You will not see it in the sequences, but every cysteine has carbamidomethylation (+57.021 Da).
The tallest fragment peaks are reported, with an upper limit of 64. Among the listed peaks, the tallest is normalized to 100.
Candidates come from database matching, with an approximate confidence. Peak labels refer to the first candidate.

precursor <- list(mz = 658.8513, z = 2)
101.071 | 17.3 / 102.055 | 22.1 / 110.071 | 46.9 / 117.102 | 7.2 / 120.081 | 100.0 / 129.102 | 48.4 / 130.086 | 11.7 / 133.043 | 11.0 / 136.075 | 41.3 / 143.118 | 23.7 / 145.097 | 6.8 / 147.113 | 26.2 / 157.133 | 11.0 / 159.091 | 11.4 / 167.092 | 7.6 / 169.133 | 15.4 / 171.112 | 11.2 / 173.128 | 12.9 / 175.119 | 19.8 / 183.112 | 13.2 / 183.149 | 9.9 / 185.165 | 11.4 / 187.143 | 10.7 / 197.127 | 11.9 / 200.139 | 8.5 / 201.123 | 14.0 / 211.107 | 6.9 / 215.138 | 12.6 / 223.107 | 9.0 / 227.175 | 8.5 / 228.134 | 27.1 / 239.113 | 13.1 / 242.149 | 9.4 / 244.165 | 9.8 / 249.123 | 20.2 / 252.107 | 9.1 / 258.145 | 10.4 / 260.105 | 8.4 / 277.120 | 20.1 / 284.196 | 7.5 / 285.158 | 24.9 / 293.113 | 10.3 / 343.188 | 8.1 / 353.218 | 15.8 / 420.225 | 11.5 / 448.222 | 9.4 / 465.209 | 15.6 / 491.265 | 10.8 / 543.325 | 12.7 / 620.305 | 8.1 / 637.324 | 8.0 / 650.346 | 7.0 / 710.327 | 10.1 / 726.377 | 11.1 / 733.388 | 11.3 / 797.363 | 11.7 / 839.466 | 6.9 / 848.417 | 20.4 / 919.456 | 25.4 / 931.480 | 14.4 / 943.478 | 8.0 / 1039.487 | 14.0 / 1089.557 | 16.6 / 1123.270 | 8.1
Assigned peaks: 147.113 [y1] | 420.225 [y3] | 491.265 [y4] | 620.305 [y5] | 733.388 [y6] | 848.417 [y7] | 919.456 [y8] | 1089.557 [y10] | 228.134 [b2] | 285.158 [b3] | 129.102 [y1-H2O] | 130.086 [y1-NH3] | 211.107 [b2-NH3] | 1039.487 [b10-H2O] | 200.139 [a2] | 242.149 [internal-GLA] | 102.055 [imm(E)] | 133.043 [imm(C(cam))]
Peptide: LNGLADLEACIK
P(correct): 99%
Alternative assignments: none close
Elemental formula: C56H97N15O19S; Monoisotopic mass: 1315.6806 Da; Protein match: Prolyl endopeptidase-like (PREPL, Q4J6C6); Neutral mass: 1315.688 Da

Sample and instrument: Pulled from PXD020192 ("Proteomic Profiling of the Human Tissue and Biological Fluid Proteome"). Material from Homo sapiens was analysed. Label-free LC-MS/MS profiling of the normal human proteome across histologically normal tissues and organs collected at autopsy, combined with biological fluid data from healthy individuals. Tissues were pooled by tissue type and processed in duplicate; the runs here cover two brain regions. Recorded for this sample: material: medulla oblongata; clinical group: normal. Cleavage enzyme: trypsin. Instrument and fragmentation method: Q Exactive HF, HCD.